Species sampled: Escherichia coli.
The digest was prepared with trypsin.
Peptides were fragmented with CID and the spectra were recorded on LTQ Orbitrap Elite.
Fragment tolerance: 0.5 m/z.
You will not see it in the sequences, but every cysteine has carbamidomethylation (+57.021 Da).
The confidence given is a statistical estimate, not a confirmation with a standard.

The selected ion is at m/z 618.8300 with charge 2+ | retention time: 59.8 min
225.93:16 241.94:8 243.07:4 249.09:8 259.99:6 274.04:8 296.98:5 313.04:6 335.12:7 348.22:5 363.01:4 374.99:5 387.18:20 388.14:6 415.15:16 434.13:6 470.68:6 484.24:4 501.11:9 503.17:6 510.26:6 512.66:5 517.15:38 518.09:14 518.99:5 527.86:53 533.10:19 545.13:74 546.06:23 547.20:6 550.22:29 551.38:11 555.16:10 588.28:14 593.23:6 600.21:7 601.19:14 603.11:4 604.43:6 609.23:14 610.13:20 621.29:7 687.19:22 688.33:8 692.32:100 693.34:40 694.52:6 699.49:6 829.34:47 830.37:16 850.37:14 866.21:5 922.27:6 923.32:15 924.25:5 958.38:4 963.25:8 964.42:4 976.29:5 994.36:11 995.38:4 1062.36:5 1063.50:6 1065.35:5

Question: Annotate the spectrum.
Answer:
  274.04 y2 +VR
  387.18 y3 +L
  550.22 y4 +Y
  621.29 y5 +A
  692.32 y6 +A
  829.34 y7 +H
  415.15 y7++
  527.86 y9++ +PQ
  545.13 b5
  687.19 b7 +AA
  850.37 b8 +Y
  963.25 b9 +L
  1062.36 b10 +V
  517.15 a5
  388.14 y3 13C
  546.06 b5 13C
  551.38 y4 13C
  688.33 b7 13C
  693.34 y6 13C
  830.37 y7 13C
  964.42 b9 13C

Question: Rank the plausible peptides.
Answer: (pyro)-QAPQHAAYLVR
Est. probability: 99%

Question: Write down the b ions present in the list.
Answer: b5, b7, b8, b9 and b10.

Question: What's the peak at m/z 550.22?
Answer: m/z 550.22 corresponds to y4, i.e. the last 4 residues (YLVR), charge 1+.